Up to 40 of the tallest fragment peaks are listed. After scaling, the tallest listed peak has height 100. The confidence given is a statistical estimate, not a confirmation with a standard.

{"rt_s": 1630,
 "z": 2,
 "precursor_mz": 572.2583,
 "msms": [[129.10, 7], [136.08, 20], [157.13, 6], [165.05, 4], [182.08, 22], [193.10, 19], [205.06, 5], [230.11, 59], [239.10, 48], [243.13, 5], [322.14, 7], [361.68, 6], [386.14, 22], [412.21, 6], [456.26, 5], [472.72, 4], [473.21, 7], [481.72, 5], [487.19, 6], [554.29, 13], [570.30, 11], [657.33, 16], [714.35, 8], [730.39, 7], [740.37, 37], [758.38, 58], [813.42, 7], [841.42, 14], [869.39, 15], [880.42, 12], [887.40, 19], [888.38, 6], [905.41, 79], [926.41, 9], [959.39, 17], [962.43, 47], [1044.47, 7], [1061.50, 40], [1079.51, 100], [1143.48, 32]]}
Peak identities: 136.08 -> immonium Y, 157.13 -> a2, 182.08 -> y1, 205.06 -> M[Oxidation]G internal, 239.10 -> y2, 322.14 -> y3-64, 386.14 -> y3, 456.26 -> b4, 472.72 -> b9-18(2+), 473.21 -> b9-17(2+), 481.72 -> b9(2+), 487.19 -> y4, 570.30 -> b5, 657.33 -> b6, 730.39 -> a7, 740.37 -> b7-18, 758.38 -> b7, 841.42 -> b8-64, 887.40 -> b8-18, 888.38 -> b8-17, 905.41 -> b8, 959.39 -> y8, 962.43 -> b9
Best match: ALRDNSTM[Oxidation]GY
ID confidence: 99%
Lower-ranked matches: none
Modified residues: oxidation on M8; Chemical formula: C46H74N14O18S; Precursor error: -0.5 ppm; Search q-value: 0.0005; Precursor neutral mass: 1142.502 Da; Order not fixed by the main ion series: A1-L2, R3-D4

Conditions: Source species: Homo sapiens. Sample details: strain: CAMA-1; material: cell line; health: breast adenocarcinoma (HR+); treatment: abemaciclib. Protease: none. MS used: LTQ FT.